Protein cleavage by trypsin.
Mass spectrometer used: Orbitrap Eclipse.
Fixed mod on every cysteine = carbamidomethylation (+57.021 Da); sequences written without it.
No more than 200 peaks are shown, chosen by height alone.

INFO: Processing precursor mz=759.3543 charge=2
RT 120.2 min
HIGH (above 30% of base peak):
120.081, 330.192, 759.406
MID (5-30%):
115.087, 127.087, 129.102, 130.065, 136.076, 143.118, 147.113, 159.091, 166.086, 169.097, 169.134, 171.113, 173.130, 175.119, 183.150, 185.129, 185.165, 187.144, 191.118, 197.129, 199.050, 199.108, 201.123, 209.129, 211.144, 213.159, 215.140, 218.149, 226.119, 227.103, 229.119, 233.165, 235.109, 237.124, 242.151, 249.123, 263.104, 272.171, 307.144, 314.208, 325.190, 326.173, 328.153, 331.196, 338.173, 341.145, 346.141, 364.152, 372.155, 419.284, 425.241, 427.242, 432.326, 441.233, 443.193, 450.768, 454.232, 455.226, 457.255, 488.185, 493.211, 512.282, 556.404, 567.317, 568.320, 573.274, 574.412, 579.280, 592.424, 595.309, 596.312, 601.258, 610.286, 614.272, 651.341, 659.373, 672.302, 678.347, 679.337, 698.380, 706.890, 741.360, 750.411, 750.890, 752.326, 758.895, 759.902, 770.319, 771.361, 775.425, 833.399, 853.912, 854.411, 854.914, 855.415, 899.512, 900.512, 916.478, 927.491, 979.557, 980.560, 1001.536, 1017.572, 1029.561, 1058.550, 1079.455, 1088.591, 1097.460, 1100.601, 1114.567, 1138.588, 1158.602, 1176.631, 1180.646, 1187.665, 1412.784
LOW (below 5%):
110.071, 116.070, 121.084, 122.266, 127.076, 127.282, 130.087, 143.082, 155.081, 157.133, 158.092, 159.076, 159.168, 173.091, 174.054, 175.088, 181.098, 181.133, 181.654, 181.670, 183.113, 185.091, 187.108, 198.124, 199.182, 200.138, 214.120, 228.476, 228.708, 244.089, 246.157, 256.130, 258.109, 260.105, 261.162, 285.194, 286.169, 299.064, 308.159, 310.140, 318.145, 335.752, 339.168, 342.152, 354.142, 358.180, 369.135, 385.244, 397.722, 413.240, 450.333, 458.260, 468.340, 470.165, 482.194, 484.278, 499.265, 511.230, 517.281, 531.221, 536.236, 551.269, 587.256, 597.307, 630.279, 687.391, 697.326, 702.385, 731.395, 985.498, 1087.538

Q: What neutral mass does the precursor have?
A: Neutral mass = 2 × (m/z − 1.00728) = 1516.694 Da.

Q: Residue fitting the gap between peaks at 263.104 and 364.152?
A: Observed difference: 101.048. Matching residue: threonine (T). Residue mass: 101.048.

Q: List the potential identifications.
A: DFTFVCPTEIAAF
Match probability: 0.99
Other contenders: none close

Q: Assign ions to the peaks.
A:
120.081,immonium F
121.084,immonium F 13C
166.086,y1
235.109,a2
237.124,y2
263.104,b2
308.159,y3
310.140,internal PTE-H2O
328.153,internal PTE
346.141,b3-H2O
364.152,b3
441.233,internal PTEI
488.185,internal CPTE
493.211,b4-H2O
610.286,b5
651.341,y6
770.319,b6
1079.455,b9-H2O
1097.460,b9

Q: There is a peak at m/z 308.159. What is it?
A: Peak m/z 308.159 -> y3: the last 3 residues (AAF), charge 1+.